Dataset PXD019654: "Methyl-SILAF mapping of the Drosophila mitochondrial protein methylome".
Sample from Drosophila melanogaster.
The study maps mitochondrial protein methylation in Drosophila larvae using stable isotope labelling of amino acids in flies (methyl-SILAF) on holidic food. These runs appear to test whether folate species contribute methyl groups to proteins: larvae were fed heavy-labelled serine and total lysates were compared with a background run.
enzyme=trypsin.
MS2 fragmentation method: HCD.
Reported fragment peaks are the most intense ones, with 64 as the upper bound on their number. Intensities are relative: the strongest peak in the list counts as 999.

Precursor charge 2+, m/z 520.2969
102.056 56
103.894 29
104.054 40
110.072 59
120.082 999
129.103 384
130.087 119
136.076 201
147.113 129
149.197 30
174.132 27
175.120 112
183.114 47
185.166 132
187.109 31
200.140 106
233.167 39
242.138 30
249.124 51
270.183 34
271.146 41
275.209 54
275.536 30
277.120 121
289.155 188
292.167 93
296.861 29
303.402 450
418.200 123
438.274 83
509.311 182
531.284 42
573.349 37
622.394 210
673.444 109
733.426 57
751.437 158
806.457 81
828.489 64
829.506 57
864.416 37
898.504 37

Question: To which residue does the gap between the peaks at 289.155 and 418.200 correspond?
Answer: Difference 129.045, in line with glutamate (E) (residue mass 129.043).

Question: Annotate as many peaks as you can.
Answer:
y1 +K	147.113
y2 +K	275.209
y3 +Y	438.274
y4 +A	509.311
y5 +L	622.394
y6 +E	751.437
y7 +F	898.504
b2 +[+27.9949]-LF	289.155
b3 +E	418.200
b4 +L	531.284
y1-H2O	129.103
y1-NH3	130.087
y6-H2O	733.426
b2-H2O	271.146
int FE-CO	249.124
int FE	277.120
int YK	292.167
immonium E	102.056
immonium F	120.082
immonium Y	136.076

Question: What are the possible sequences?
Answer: [+27.9949]-LFELAYKK - high, 90%

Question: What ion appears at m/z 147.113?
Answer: That peak, m/z 147.113, is y1: the last residue (K), charge 1+.

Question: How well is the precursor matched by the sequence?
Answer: We calculate m/z 520.2948, so the error is +4.1 ppm.

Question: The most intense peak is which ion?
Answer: Ion immonium F is the peak at m/z 120.082: the immonium ion of phenylalanine.